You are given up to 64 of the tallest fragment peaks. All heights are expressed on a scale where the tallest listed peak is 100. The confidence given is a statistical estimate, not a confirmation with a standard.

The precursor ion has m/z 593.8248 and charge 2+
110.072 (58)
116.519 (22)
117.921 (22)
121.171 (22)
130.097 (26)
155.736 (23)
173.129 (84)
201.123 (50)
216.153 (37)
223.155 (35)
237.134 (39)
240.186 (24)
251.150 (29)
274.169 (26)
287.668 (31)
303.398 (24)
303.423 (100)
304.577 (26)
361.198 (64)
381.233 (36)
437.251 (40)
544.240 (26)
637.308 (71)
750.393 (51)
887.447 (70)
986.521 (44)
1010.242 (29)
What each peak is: 361.198: y2 +WR; 637.308: y4 +FE; 750.393: y5 +L; 887.447: y6 +H; 986.521: y7 +V; 201.123: b2 +SI; 437.251: b4 +VH; 173.129: a2; 223.155: int(HL-CO); 237.134: int(VH); 251.150: int(HL); 110.072: imm H
Candidate: SIVHLFEWR - 99%
Modifications: none
Theoretical neutral mass: 1185.6295 Da
Precursor mass error: +4.7 ppm
Bond coverage: 5 of 8
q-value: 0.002
Precursor neutral mass: 1185.635 Da
Order taken from the database: S1-I2, F6-E7, W8-R9

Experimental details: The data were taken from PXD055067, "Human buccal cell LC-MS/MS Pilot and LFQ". The sample analysed here came from Homo sapiens. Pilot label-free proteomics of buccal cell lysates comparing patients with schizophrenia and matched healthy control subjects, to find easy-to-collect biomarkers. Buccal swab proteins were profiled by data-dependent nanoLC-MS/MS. The sample: material: buccal epithelial cells; clinical group: healthy control. Digestion enzyme: trypsin. Spectra were acquired by HCD fragmentation; the instrument was Q Exactive HF-X.